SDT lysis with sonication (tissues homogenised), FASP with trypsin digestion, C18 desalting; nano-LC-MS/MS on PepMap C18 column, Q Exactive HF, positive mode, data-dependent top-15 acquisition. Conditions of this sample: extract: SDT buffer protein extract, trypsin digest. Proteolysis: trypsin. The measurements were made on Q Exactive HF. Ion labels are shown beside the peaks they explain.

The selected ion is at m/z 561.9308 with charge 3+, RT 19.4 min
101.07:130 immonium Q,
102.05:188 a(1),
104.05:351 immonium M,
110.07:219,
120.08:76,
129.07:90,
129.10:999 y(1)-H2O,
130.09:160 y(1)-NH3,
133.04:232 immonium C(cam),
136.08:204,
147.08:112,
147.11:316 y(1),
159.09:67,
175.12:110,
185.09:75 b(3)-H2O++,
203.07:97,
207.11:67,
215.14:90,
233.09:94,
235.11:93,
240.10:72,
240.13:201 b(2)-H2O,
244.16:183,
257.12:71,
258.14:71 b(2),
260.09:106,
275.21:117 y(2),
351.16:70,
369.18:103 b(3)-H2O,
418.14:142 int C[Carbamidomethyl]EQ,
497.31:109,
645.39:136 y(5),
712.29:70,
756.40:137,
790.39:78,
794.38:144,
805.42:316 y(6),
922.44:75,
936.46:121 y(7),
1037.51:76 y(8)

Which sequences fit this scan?
EKEMETMC[Carbamidomethyl]EQLKK 0.99

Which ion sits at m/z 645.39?
You are looking at y(5) at m/z 645.39, which corresponds to the last 5 residues (EQLKK), charge 1+.